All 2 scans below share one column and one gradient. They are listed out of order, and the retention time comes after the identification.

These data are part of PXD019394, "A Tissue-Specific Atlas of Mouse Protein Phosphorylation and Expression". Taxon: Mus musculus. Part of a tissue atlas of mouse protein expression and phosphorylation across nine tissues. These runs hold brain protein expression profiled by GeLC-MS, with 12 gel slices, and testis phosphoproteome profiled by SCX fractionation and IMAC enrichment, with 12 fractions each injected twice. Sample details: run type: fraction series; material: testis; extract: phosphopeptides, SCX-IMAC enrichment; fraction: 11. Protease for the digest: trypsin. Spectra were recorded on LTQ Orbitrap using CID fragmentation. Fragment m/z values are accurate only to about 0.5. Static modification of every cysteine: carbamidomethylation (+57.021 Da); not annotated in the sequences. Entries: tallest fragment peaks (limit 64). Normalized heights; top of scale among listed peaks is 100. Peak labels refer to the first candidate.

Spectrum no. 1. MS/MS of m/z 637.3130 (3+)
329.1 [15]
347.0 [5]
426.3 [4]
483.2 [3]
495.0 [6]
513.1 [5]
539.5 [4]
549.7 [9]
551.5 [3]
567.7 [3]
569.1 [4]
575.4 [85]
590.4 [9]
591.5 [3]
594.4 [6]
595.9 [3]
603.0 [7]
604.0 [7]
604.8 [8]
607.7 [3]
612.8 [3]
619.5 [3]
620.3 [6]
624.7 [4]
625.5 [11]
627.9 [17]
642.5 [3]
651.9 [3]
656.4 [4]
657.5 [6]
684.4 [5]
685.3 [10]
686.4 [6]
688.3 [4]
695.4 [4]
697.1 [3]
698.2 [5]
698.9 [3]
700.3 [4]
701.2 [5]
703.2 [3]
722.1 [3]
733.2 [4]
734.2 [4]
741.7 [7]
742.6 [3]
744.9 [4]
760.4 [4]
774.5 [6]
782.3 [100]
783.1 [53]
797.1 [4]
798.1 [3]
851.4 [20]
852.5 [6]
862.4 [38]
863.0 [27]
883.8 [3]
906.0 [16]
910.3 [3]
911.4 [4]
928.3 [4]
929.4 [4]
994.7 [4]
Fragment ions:
329.1: b3-H2O
575.4: y15^3+
604.8: y11^2+ or y16^3+
625.5: y5
685.3: b6-H2O
703.2: b6
782.3: y14^2+
851.4: y7
852.5: y7 iso1
862.4: y15^2+
906.0: y16^2+
Possible peptides: {"VSCPVCGVSIPENHINK": "near certain"}
RT (min): 37.7

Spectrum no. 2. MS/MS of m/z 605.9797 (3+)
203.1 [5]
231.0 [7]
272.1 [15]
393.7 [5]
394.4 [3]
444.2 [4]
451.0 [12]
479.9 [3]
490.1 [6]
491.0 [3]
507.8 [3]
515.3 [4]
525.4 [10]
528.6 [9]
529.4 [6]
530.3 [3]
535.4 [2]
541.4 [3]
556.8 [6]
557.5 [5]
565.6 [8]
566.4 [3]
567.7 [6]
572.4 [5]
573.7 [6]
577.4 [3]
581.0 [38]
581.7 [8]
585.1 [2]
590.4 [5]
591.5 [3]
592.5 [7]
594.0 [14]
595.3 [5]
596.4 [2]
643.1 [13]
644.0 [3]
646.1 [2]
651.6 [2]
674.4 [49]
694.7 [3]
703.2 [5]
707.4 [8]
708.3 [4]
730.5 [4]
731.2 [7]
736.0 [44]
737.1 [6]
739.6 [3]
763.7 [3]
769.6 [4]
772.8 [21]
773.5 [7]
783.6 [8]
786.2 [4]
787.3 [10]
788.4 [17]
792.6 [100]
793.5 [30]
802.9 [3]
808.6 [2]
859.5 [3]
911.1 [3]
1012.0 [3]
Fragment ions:
272.1: y2
479.9: y9^2+
525.4: y15^3+
674.4: y13^2+
772.8: b15^2+
787.3: b7 or y15^2+
Possible peptides: {"EILLGCTAATPSSKDPR": "near certain"}
RT (min): 35.8